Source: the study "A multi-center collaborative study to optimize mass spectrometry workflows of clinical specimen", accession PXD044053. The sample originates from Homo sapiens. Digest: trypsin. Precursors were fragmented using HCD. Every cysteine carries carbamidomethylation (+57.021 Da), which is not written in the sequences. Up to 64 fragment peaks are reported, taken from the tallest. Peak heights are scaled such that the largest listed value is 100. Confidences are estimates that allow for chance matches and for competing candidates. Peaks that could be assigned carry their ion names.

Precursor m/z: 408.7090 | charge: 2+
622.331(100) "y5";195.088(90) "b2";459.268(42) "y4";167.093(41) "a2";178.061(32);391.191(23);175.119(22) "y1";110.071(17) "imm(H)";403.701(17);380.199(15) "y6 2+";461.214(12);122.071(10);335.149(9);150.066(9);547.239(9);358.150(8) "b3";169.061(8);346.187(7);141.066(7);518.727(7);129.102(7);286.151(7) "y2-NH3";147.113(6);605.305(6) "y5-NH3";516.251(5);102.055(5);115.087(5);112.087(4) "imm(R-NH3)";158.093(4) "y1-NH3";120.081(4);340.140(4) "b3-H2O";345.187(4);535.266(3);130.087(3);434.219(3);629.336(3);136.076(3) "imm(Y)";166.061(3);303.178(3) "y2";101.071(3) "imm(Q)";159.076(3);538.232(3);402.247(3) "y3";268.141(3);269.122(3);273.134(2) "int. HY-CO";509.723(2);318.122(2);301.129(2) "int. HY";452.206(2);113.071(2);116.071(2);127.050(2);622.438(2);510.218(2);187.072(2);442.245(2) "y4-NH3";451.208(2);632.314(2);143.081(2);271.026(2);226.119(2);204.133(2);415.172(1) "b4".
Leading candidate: GHYGVQR
How sure: 99%
Modifications: none
Calculated mass: 815.4038 Da
Error: -0.5 ppm
Matched intensity: 61%
Cleavages seen: 6 of 6
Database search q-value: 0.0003
Organism: Homo sapiens
Precursor neutral mass: 815.403 Da
Order not shown by the fragments: none